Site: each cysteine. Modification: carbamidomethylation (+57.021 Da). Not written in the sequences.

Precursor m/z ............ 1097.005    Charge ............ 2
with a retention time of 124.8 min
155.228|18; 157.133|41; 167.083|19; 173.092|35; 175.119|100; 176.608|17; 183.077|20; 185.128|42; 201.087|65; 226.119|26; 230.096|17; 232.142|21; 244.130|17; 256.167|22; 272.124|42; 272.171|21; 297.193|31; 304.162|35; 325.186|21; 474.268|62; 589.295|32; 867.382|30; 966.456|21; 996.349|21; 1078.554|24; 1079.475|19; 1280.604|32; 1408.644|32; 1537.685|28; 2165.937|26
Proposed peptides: {"ALAEAEAEQWQVYDDAVER": 0.99}
Monoisotopic mass: 2192.0022 Da
Intensity explained: 68%
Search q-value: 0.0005
From protein: Uncharacterized protein (CHLRE_01g034500v5, A0A2K3E742)
Protein's organism: Chlamydomonas reinhardtii
Observed mass: 2191.995 Da
Order taken from the database: A1-L2, E4-A7, W10-Q11, Y13-D14, A16-V17
Annotated peaks: a2 157.13 | internal AE-CO 173.09 | y1 175.12 | internal AE-H2O 183.08 | b2 185.13 | internal AE 201.09 | b3 256.17 | internal AEA 272.12 | y2 304.16 | y4 474.27 | y5 589.30 | y7 867.38 | y8 966.46 | y10 1280.60 | y11 1408.64 | y12 1537.69

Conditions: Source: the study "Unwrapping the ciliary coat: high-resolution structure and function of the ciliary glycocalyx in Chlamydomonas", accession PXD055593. The sample was prepared from Chlamydomonas reinhardtii. Conditions of this sample: strain: M32; genotype: wild type; material: isolated cilia. The digesting enzyme was trypsin. Instrument and fragmentation method: Q Exactive HF, HCD.